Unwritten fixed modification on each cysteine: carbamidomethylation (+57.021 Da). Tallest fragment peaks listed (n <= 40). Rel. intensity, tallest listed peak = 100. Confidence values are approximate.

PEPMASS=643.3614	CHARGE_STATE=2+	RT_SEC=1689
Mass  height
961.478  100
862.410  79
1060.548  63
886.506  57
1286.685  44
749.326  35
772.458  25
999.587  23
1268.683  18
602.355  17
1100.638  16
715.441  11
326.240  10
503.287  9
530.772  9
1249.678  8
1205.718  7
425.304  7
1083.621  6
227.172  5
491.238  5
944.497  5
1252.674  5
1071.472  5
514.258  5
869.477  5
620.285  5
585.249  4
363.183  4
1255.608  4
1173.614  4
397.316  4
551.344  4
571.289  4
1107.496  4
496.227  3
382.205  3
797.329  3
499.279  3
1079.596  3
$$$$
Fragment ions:
b4-H2O	382.21
y4	503.29
b5	514.26
b6	571.29
y5	602.36
y6	715.44
y7	772.46
y8-NH3	869.48
y8	886.51
y9	999.59
y10-NH3	1083.62
y10	1100.64
ID: GQTLNGLVTNLR
Match confidence: firm, 99%
Not ruled out: none
PTMs: none
Calculated mass: 1284.7150 Da
Matched intensity: 29%
Bonds covered: 7 of 11
Protein match: GRIP domain-containing protein (PDIGIT_LOCUS13170, A0A9W4UTF3)
Organism: Periconia digitata
Residues the ladder does not order: G1-Q2, T9-R12
Probably mixed in: LLVVLEEQSEK/2 at m/z 643.86, with b2 227.17, b3 326.24, y3 363.18, y5 620.29, y6 749.33, y7 862.41, y8 961.48, y9 1060.55

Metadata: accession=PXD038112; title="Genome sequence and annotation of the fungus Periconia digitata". The sample material stems from Periconia digitata. The sample: strain: Y3 (CNCM I-4278); material: mycelium. Peptides were produced with trypsin as the protease. The mass spectrometer used for acquisition was timsTOF Pro.